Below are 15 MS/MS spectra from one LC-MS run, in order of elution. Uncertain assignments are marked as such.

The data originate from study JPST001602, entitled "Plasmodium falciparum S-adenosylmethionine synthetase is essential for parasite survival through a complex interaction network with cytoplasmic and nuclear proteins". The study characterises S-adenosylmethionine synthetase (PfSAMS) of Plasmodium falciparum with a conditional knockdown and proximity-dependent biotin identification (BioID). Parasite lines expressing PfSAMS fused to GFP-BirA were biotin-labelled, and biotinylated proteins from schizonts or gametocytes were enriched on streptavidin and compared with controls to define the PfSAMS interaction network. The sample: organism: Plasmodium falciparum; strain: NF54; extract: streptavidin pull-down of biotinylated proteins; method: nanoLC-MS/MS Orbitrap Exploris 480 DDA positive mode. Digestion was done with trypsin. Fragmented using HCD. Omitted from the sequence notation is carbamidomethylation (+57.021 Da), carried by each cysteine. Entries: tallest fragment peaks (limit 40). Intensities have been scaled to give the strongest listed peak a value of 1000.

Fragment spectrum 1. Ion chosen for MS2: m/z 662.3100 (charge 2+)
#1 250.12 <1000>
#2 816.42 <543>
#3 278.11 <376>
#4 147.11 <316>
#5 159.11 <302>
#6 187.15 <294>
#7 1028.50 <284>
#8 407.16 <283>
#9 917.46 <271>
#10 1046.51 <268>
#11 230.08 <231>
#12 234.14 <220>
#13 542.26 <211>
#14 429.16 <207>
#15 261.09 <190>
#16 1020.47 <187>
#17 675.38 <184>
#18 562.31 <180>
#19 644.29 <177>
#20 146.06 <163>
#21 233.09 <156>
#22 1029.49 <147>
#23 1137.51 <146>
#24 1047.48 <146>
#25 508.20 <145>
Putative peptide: NYETPSDEIQK
Probability: 85%
Not ruled out: -
Mods: none; Calculated monoisotopic mass: 1322.5990 Da; Intensity explained: 61%; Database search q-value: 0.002; Residues whose order the peaks leave open: N1-Y2, P5-Q10
Fragment ions:
#1 250.12 <1000> <a2>
#2 816.42 <543> <y7>
#3 278.11 <376> <b2>
#4 147.11 <316> <y1>
#5 159.11 <302> <?>
#6 187.15 <294> <?>
#7 1028.50 <284> <y9-H2O>
#8 407.16 <283> <b3>
#9 917.46 <271> <y8>
#10 1046.51 <268> <y9>
#11 230.08 <231> <?>
#12 234.14 <220> <?>
#13 542.26 <211> <?>
#14 429.16 <207> <int(PSDE)>
#15 261.09 <190> <b2-NH3>
#16 1020.47 <187> <?>
#17 675.38 <184> <?>
#18 562.31 <180> <?>
#19 644.29 <177> <?>
#20 146.06 <163> <?>
#21 233.09 <156> <?>
#22 1029.49 <147> <y9-NH3>
#23 1137.51 <146> <?>
#24 1047.48 <146> <?>
#25 508.20 <145> <b4>

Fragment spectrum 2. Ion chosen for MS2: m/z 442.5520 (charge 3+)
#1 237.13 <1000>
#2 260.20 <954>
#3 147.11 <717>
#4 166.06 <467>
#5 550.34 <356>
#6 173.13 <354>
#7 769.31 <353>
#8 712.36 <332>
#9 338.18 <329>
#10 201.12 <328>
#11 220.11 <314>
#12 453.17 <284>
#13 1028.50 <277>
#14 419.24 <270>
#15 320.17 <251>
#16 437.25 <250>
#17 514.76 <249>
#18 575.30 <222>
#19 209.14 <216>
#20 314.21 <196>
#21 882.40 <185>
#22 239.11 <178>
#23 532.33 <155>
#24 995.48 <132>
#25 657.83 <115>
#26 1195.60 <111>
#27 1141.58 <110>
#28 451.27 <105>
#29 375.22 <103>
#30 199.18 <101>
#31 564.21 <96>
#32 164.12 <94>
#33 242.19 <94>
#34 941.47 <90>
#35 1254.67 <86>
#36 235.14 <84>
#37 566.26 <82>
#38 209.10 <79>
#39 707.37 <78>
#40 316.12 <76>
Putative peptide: VYNYHNFNVR
Probability: 55%
Not ruled out: -
Fragment ions:
#1 237.13 <1000> <?>
#2 260.20 <954> <?>
#3 147.11 <717> <?>
#4 166.06 <467> <?>
#5 550.34 <356> <?>
#6 173.13 <354> <?>
#7 769.31 <353> <?>
#8 712.36 <332> <?>
#9 338.18 <329> <?>
#10 201.12 <328> <?>
#11 220.11 <314> <?>
#12 453.17 <284> <?>
#13 1028.50 <277> <?>
#14 419.24 <270> <?>
#15 320.17 <251> <?>
#16 437.25 <250> <?>
#17 514.76 <249> <?>
#18 575.30 <222> <?>
#19 209.14 <216> <?>
#20 314.21 <196> <?>
#21 882.40 <185> <?>
#22 239.11 <178> <?>
#23 532.33 <155> <?>
#24 995.48 <132> <?>
#25 657.83 <115> <?>
#26 1195.60 <111> <?>
#27 1141.58 <110> <?>
#28 451.27 <105> <?>
#29 375.22 <103> <?>
#30 199.18 <101> <?>
#31 564.21 <96> <?>
#32 164.12 <94> <?>
#33 242.19 <94> <?>
#34 941.47 <90> <?>
#35 1254.67 <86> <?>
#36 235.14 <84> <a2>
#37 566.26 <82> <?>
#38 209.10 <79> <?>
#39 707.37 <78> <?>
#40 316.12 <76> <?>

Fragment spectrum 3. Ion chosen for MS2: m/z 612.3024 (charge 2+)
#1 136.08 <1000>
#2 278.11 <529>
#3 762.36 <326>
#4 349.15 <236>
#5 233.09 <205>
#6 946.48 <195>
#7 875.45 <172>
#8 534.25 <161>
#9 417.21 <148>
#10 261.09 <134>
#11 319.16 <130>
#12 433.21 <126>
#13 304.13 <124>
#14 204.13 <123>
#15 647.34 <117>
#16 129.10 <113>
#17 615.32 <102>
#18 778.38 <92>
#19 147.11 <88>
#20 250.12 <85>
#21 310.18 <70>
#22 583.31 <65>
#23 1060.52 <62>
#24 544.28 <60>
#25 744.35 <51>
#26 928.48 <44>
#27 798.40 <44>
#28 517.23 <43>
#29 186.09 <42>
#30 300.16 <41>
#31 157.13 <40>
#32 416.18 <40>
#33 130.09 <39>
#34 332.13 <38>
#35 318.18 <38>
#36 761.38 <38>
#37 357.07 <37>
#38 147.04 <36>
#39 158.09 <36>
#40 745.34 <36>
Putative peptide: no reliable match
Seems to contain ions of: KPEEVTNEEYASFYK, 3+, precursor 611.96. Ions: 147.11 (y1); 310.18 (y2); 544.28 (y4); 583.31 (b5); 615.32 (y5); 778.38 (y6); 798.40 (b7)

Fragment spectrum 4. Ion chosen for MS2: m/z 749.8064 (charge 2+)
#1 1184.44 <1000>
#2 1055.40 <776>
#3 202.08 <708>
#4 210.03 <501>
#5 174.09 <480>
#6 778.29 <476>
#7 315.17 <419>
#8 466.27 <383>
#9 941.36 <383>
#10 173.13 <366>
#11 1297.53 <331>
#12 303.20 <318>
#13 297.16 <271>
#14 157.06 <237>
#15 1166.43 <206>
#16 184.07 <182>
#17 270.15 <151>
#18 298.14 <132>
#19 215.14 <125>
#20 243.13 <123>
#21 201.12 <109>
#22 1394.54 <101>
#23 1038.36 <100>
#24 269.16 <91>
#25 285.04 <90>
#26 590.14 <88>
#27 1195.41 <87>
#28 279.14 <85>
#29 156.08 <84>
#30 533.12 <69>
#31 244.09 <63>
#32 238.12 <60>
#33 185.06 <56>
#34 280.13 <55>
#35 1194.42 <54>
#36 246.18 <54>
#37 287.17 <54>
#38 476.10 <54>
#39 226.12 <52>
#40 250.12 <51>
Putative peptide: no reliable match

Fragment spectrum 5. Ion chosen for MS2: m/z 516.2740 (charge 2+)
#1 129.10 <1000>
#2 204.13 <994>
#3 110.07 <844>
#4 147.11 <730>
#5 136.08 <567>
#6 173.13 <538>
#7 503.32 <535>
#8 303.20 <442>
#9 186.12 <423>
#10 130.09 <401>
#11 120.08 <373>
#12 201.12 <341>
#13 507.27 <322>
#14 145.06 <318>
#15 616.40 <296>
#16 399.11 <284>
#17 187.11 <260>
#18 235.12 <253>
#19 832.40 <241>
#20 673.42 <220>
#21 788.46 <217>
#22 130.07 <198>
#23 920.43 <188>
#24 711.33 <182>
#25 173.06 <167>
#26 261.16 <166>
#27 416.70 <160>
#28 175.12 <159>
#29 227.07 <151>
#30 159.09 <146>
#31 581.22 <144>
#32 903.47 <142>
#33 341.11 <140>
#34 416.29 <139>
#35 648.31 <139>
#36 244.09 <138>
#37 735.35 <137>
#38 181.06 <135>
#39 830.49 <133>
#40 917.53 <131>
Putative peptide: KEDGDLINK
Probability: 35%
Not ruled out: -
Fragment ions:
#1 129.10 <1000> <y1-H2O>
#2 204.13 <994> <?>
#3 110.07 <844> <?>
#4 147.11 <730> <y1>
#5 136.08 <567> <?>
#6 173.13 <538> <?>
#7 503.32 <535> <?>
#8 303.20 <442> <?>
#9 186.12 <423> <?>
#10 130.09 <401> <y1-NH3>
#11 120.08 <373> <?>
#12 201.12 <341> <?>
#13 507.27 <322> <parent-H2O++>
#14 145.06 <318> <?>
#15 616.40 <296> <?>
#16 399.11 <284> <?>
#17 187.11 <260> <?>
#18 235.12 <253> <?>
#19 832.40 <241> <?>
#20 673.42 <220> <?>
#21 788.46 <217> <?>
#22 130.07 <198> <?>
#23 920.43 <188> <?>
#24 711.33 <182> <?>
#25 173.06 <167> <?>
#26 261.16 <166> <y2>
#27 416.70 <160> <?>
#28 175.12 <159> <?>
#29 227.07 <151> <?>
#30 159.09 <146> <?>
#31 581.22 <144> <?>
#32 903.47 <142> <?>
#33 341.11 <140> <?>
#34 416.29 <139> <?>
#35 648.31 <139> <?>
#36 244.09 <138> <?>
#37 735.35 <137> <?>
#38 181.06 <135> <?>
#39 830.49 <133> <?>
#40 917.53 <131> <?>

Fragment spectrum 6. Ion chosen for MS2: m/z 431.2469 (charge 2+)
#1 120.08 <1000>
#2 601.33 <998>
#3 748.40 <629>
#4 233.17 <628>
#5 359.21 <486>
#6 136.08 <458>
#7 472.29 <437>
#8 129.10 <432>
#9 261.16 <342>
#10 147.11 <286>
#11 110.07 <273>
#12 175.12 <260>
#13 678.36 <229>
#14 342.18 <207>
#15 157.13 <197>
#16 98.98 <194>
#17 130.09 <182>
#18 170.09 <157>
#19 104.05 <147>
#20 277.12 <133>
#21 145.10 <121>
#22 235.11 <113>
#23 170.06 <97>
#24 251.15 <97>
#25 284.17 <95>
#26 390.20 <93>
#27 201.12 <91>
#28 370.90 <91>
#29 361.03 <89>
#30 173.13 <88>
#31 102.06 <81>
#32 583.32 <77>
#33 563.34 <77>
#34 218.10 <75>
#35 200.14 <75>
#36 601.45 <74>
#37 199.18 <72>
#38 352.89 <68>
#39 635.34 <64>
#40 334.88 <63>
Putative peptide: IFEIPSR
Probability: 85%
Not ruled out: -
Mods: none; Calculated monoisotopic mass: 860.4756 Da; Intensity explained: 57%; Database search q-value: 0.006; Residues whose order the peaks leave open: P5-S6
Fragment ions:
#1 120.08 <1000> <F immonium>
#2 601.33 <998> <y5>
#3 748.40 <629> <y6>
#4 233.17 <628> <a2>
#5 359.21 <486> <y3>
#6 136.08 <458> <?>
#7 472.29 <437> <y4>
#8 129.10 <432> <?>
#9 261.16 <342> <b2>
#10 147.11 <286> <?>
#11 110.07 <273> <?>
#12 175.12 <260> <y1>
#13 678.36 <229> <?>
#14 342.18 <207> <y3-NH3>
#15 157.13 <197> <?>
#16 98.98 <194> <?>
#17 130.09 <182> <?>
#18 170.09 <157> <?>
#19 104.05 <147> <?>
#20 277.12 <133> <int(FE)>
#21 145.10 <121> <?>
#22 235.11 <113> <?>
#23 170.06 <97> <?>
#24 251.15 <97> <?>
#25 284.17 <95> <?>
#26 390.20 <93> <b3>
#27 201.12 <91> <?>
#28 370.90 <91> <?>
#29 361.03 <89> <?>
#30 173.13 <88> <?>
#31 102.06 <81> <E immonium>
#32 583.32 <77> <y5-H2O>
#33 563.34 <77> <?>
#34 218.10 <75> <?>
#35 200.14 <75> <?>
#36 601.45 <74> <?>
#37 199.18 <72> <?>
#38 352.89 <68> <?>
#39 635.34 <64> <?>
#40 334.88 <63> <?>

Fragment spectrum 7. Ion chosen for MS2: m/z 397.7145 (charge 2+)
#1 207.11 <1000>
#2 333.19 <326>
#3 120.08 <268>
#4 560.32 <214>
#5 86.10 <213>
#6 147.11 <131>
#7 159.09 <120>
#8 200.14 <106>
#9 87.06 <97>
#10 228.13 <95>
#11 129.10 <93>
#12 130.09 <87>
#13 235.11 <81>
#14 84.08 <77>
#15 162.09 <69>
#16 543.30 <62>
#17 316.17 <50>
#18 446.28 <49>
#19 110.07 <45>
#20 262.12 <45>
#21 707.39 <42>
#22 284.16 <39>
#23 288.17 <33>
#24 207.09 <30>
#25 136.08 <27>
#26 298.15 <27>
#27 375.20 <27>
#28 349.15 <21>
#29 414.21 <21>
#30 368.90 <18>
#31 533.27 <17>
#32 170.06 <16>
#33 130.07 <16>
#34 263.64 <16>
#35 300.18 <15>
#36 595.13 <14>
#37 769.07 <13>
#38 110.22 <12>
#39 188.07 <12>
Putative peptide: SFGKNNK
Probability: 55%
Not ruled out: -
Fragment ions:
#1 207.11 <1000> <a2>
#2 333.19 <326> <int(FGK)>
#3 120.08 <268> <F immonium>
#4 560.32 <214> <y5>
#5 86.10 <213> <?>
#6 147.11 <131> <y1>
#7 159.09 <120> <?>
#8 200.14 <106> <?>
#9 87.06 <97> <N immonium>
#10 228.13 <95> <?>
#11 129.10 <93> <y1-H2O>
#12 130.09 <87> <y1-NH3>
#13 235.11 <81> <b2>
#14 84.08 <77> <K-NH3 immonium>
#15 162.09 <69> <?>
#16 543.30 <62> <y5-NH3>
#17 316.17 <50> <?>
#18 446.28 <49> <?>
#19 110.07 <45> <?>
#20 262.12 <45> <?>
#21 707.39 <42> <y6>
#22 284.16 <39> <?>
#23 288.17 <33> <?>
#24 207.09 <30> <?>
#25 136.08 <27> <?>
#26 298.15 <27> <?>
#27 375.20 <27> <y3>
#28 349.15 <21> <?>
#29 414.21 <21> <int(GKNN)>
#30 368.90 <18> <?>
#31 533.27 <17> <?>
#32 170.06 <16> <?>
#33 130.07 <16> <?>
#34 263.64 <16> <?>
#35 300.18 <15> <?>
#36 595.13 <14> <?>
#37 769.07 <13> <?>
#38 110.22 <12> <?>
#39 188.07 <12> <?>

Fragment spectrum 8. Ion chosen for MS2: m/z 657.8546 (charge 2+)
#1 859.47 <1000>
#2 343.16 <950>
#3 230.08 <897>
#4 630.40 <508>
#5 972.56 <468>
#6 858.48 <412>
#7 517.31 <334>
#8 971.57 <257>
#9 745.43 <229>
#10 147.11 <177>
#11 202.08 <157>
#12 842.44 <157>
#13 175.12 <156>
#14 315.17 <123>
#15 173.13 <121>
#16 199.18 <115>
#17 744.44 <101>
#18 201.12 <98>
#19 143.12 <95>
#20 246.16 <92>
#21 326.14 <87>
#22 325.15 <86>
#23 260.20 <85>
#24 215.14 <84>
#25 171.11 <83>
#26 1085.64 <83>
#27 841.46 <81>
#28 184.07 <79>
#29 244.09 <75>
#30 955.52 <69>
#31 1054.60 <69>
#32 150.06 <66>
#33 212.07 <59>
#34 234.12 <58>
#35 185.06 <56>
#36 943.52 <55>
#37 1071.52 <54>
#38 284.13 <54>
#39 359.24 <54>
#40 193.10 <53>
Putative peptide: unknown

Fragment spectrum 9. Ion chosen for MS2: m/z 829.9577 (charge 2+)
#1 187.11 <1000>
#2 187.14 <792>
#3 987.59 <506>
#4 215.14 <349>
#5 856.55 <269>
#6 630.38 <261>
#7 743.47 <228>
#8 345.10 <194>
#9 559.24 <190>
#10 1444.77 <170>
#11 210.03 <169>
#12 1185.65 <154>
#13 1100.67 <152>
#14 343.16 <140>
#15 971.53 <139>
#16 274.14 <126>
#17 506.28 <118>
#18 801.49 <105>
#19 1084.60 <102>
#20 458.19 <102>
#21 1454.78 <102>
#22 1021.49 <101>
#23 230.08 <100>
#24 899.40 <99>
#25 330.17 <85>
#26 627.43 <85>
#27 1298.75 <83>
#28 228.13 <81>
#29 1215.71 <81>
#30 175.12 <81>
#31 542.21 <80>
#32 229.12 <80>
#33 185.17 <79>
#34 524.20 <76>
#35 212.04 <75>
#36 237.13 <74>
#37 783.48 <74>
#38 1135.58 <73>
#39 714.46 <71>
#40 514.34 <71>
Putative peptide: no peptide assigned

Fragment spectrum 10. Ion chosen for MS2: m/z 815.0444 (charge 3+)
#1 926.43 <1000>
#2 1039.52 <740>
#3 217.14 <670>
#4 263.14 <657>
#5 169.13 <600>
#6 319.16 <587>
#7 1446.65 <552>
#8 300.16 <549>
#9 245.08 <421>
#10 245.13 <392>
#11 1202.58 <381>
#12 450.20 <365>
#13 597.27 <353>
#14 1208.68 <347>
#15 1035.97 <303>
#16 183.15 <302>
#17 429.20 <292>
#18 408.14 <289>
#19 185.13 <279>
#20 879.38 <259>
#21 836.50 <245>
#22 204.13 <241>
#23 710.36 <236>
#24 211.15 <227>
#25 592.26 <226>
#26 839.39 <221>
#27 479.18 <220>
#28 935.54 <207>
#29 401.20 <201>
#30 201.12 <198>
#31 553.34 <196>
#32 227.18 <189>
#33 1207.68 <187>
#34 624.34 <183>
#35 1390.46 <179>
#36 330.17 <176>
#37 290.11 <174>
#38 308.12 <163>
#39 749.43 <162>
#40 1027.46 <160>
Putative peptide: unidentified

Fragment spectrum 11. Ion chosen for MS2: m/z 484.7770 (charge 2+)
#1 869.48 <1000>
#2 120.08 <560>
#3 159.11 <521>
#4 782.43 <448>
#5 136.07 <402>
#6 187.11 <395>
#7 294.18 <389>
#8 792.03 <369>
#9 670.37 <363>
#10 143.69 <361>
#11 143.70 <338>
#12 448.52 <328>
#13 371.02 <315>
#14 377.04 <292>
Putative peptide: VSIFDIFK
Probability: 65%
Not ruled out: -
Fragment ions:
#1 869.48 <1000> <y7>
#2 120.08 <560> <F immonium>
#3 159.11 <521> <a2>
#4 782.43 <448> <y6>
#5 136.07 <402> <?>
#6 187.11 <395> <b2>
#7 294.18 <389> <y2>
#8 792.03 <369> <?>
#9 670.37 <363> <?>
#10 143.69 <361> <?>
#11 143.70 <338> <?>
#12 448.52 <328> <?>
#13 371.02 <315> <?>
#14 377.04 <292> <?>

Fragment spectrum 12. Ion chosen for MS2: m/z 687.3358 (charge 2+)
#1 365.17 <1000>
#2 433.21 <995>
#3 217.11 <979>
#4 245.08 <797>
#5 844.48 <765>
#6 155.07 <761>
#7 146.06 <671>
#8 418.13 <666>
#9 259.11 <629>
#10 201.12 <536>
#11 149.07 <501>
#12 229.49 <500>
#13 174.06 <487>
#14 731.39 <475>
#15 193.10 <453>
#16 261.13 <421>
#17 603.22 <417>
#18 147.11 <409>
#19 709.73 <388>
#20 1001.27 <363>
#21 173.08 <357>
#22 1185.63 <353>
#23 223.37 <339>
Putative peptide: none found

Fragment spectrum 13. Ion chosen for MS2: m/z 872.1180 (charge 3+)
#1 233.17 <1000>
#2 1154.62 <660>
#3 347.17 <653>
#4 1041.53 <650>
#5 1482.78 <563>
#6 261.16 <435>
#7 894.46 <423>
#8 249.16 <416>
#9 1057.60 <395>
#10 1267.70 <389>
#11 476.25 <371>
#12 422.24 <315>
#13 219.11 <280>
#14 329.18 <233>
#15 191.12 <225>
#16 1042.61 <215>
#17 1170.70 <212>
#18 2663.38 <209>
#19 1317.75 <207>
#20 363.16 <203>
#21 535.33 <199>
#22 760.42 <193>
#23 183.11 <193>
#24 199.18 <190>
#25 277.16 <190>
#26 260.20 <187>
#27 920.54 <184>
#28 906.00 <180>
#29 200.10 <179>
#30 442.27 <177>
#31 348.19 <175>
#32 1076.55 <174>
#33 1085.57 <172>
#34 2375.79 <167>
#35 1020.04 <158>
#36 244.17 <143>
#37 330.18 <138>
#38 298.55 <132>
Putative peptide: FAQVMNNYTDLFIHDGVYLLIK
Probability: 90%
Not ruled out: -
Mods: none; Calculated monoisotopic mass: 2613.3301 Da; Intensity explained: 23%; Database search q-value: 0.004; Residues whose order the peaks leave open: F1-A2, V4-L11, D15-L20, I21-K22
Fragment ions:
#1 233.17 <1000> <?>
#2 1154.62 <660> <?>
#3 347.17 <653> <b3>
#4 1041.53 <650> <?>
#5 1482.78 <563> <?>
#6 261.16 <435> <?>
#7 894.46 <423> <?>
#8 249.16 <416> <?>
#9 1057.60 <395> <y9>
#10 1267.70 <389> <?>
#11 476.25 <371> <?>
#12 422.24 <315> <?>
#13 219.11 <280> <b2>
#14 329.18 <233> <?>
#15 191.12 <225> <a2>
#16 1042.61 <215> <?>
#17 1170.70 <212> <y10>
#18 2663.38 <209> <?>
#19 1317.75 <207> <y11>
#20 363.16 <203> <?>
#21 535.33 <199> <?>
#22 760.42 <193> <?>
#23 183.11 <193> <?>
#24 199.18 <190> <?>
#25 277.16 <190> <?>
#26 260.20 <187> <y2>
#27 920.54 <184> <y8>
#28 906.00 <180> <?>
#29 200.10 <179> <?>
#30 442.27 <177> <?>
#31 348.19 <175> <?>
#32 1076.55 <174> <y18-NH3++>
#33 1085.57 <172> <?>
#34 2375.79 <167> <?>
#35 1020.04 <158> <?>
#36 244.17 <143> <?>
#37 330.18 <138> <?>
#38 298.55 <132> <?>
Probable co-eluting peptide: FISGAILFEETLFQK, 2+, precursor 871.98. Ions: 261.16 (b2); 348.19 (b3); 422.24 (y3); 476.25 (b5); 535.33 (y4); 894.46 (y7); 1041.53 (y8); 1154.62 (y9); 1267.70 (y10); 1482.78 (y13)

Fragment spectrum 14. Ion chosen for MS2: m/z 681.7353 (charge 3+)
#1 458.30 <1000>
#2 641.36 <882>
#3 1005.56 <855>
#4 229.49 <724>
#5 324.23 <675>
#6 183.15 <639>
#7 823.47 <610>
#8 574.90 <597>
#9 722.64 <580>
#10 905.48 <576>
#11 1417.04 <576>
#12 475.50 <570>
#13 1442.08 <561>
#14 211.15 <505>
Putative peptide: REEIILSYIQNLLPITK
Probability: 60%
Not ruled out: -
Fragment ions:
#1 458.30 <1000> <y4>
#2 641.36 <882> <b5>
#3 1005.56 <855> <?>
#4 229.49 <724> <?>
#5 324.23 <675> <int(LLP)>
#6 183.15 <639> <?>
#7 823.47 <610> <b7-H2O>
#8 574.90 <597> <?>
#9 722.64 <580> <?>
#10 905.48 <576> <?>
#11 1417.04 <576> <?>
#12 475.50 <570> <?>
#13 1442.08 <561> <?>
#14 211.15 <505> <?>

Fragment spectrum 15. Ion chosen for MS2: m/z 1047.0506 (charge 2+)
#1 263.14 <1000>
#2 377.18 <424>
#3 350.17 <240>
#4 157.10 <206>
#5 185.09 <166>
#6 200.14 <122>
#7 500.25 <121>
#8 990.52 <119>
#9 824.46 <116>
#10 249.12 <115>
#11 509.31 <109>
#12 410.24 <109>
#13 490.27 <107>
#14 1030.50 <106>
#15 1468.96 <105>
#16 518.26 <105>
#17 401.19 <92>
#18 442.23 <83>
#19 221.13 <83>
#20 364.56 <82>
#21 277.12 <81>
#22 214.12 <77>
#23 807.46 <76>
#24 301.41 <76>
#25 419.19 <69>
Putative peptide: not identified